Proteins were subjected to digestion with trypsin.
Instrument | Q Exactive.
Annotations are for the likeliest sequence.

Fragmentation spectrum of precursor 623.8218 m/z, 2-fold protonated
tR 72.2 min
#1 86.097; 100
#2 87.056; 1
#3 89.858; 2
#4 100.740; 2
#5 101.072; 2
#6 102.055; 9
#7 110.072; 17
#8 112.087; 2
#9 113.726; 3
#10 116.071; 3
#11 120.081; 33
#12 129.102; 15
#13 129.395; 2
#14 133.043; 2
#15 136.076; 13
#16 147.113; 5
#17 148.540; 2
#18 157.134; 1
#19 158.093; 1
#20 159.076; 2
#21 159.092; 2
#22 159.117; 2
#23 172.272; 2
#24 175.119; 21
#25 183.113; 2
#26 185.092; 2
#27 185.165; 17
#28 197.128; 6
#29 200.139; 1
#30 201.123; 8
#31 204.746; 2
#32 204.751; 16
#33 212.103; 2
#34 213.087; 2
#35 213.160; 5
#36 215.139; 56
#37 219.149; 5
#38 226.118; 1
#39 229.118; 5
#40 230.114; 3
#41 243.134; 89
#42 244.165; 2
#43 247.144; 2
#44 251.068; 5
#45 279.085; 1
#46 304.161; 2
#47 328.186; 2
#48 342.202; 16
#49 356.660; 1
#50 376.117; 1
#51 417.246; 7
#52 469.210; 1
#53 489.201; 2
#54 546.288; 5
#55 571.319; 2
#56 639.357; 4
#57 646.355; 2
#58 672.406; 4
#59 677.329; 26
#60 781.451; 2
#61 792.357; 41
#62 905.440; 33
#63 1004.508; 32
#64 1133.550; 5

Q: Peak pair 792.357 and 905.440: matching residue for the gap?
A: Subtraction gives 113.083, which matches the residue mass of leucine or isoleucine (L/I) (113.084).

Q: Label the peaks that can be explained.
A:
175.119	y1
304.161	y2
417.246	y3
546.288	y4
677.329	y5
792.357	y6
905.440	y7
1004.508	y8
1133.550	y9
243.134	b2
342.202	b3
158.093	y1-NH3
215.139	a2
185.165	int VI-CO
201.123	int EV-CO
213.160	int VI
229.118	int EV
328.186	int VID
376.117	int DME
489.201	int IDME
86.097	Imm-L/I
102.055	Imm-E
112.087	Imm-R-NH3

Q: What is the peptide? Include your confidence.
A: LEVIDMEIER
Match confidence: 99%

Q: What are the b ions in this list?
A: b2 and b3.